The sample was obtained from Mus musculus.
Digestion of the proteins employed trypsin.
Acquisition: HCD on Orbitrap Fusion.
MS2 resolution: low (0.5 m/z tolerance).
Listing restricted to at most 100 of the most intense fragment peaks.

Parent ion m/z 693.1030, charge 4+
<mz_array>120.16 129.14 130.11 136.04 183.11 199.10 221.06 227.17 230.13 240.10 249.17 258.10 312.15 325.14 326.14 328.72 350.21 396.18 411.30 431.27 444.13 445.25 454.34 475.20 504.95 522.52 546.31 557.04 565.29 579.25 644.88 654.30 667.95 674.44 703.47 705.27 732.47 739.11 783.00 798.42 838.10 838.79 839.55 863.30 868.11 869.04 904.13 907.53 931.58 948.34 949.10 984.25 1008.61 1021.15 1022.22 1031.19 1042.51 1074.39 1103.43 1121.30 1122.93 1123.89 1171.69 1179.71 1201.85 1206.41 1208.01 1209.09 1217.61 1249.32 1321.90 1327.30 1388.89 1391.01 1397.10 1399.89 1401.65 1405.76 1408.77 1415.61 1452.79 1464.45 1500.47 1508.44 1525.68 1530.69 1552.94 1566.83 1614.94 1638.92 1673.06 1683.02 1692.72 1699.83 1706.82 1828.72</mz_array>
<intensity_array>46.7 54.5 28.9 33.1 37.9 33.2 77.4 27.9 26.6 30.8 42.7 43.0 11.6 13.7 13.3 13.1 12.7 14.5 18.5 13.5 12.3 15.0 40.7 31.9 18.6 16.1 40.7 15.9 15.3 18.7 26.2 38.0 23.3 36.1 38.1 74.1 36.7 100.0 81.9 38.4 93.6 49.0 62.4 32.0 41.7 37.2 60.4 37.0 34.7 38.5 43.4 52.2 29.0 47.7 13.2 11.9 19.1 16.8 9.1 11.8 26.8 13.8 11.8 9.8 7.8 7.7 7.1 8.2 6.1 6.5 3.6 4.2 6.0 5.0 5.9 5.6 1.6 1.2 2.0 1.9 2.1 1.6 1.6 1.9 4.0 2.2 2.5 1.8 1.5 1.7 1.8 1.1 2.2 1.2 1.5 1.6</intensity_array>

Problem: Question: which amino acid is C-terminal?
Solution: Residue: lysine (K).

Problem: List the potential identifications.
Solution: QEPGLGFSFELTEQQKEFQATARK
Match confidence: 99%
Alternative assignments: none close

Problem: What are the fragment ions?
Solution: [(475.20, "y4"), (546.31, "y5"), (674.44, "y6"), (411.30, "y7++"), (1206.41, "y10"), (667.95, "y11++"), (732.47, "y12++"), (783.00, "y13++"), (522.52, "y13+++"), (839.55, "y14++"), (904.13, "y15++"), (1021.15, "y17++"), (1122.93, "y19++"), (1179.71, "y20++"), (1208.01, "y21++"), (258.10, "b2"), (654.30, "b12++"), (129.14, "y1-H2O"), (240.10, "b2-H2O"), (565.29, "b6-NH3"), (798.42, "b8-H2O"), (1074.39, "b10-H2O"), (644.88, "b12-H2O++"), (1103.43, "b19-H2O++"), (230.13, "a2"), (120.16, "immonium F")]

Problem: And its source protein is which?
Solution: Medium-chain specific acyl-CoA dehydrogenase, mitochondrial (Acadm, P45952), residues 31 to 54.

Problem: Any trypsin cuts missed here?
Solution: 2 altogether: after K16 and R23.

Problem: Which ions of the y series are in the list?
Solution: y4, y5, y6, y7, y10, y11, y12, y13, y14, y15, y17, y19, y20 and y21.